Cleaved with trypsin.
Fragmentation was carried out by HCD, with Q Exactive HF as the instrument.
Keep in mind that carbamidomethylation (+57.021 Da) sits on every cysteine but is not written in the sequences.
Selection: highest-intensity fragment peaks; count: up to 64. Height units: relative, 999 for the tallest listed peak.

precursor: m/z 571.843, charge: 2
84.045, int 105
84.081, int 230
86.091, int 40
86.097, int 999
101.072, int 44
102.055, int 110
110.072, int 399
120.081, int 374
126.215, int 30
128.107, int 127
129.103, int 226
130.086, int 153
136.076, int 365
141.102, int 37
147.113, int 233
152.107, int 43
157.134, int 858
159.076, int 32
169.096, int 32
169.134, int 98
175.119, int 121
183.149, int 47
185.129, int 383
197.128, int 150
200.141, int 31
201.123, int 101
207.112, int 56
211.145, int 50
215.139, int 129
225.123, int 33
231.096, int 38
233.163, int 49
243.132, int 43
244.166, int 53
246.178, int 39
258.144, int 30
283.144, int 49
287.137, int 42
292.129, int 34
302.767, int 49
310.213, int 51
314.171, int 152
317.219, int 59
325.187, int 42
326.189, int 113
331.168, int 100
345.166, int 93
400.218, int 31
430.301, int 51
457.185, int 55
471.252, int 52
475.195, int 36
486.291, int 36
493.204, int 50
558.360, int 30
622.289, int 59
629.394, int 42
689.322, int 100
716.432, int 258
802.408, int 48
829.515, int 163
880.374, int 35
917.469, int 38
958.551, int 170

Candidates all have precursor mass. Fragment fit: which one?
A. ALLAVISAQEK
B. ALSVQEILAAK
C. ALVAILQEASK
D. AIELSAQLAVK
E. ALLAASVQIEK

Option D. Looking at matched b and y ions, we get 3 for A, 3 for B, 3 for C, 11 for D and 3 for E.

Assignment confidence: 99%
Peaks accounted for: y1 147.113 | y2 246.178 | y3 317.219 | y4 430.301 | y5 558.360 | y6 629.394 | y7 716.432 | y8 829.515 | y9 958.551 | b2 185.129 | b3 314.171 | y1-H2O 129.103 | y1-NH3 130.086 | a2 157.134 | int. SA 159.076 | int. LS 201.123 | int. IE-CO 215.139 | int. IE-H2O 225.123 | int. IE 243.132 | int. SAQ 287.137 | int. LSAQ 400.218 | Imm-E-H2O 84.045 | Imm-K-NH3 84.081 | Imm-L/I 86.097 | Imm-Q 101.072 | Imm-E 102.055